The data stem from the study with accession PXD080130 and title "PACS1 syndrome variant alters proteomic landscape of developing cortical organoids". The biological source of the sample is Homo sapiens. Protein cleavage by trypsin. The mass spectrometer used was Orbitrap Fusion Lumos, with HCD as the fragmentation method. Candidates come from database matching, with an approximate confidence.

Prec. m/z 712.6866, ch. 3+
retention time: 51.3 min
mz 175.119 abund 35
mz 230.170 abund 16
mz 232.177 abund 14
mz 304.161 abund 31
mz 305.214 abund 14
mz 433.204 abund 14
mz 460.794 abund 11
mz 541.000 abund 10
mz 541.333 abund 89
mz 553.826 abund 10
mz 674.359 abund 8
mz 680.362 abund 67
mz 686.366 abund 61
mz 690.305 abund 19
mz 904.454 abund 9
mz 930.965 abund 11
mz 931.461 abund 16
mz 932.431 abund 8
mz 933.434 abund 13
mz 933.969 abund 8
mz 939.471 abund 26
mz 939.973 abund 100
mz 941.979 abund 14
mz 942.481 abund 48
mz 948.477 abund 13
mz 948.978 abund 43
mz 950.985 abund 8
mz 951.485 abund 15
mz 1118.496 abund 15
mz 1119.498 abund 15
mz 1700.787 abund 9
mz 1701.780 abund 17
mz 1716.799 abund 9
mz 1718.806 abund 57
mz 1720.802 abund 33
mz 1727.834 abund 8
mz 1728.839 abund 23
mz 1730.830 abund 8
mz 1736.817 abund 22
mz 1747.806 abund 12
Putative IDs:
1. [+304.2071]-GGK[+304.2071]S[+79.9663]GELEQEEER (99%)
Elemental formula: C73[13C]14H145N20[15N]4O35P | Calculated mass: 2135.0393 Da | Intensity explained: 18% | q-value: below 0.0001 | Protein: Chromogranin-A (CHGA, P10645) | Protein positions: 319-331 | Protein's organism: Homo sapiens | Precursor neutral mass: 2135.038 Da | Stretches of unproven order: G1-S4, G5-E6, L7-E8, Q9-E10
Interpreted peaks: 175.119: y1 | 304.161: y2 | 305.214: tag ion | 433.204: y3 | 460.794: b4-H3PO4++ | 553.826: b6-H3PO4++ | 690.305: y5 | 932.431: y7 | 1118.496: y9 | 1119.498: y9 isotope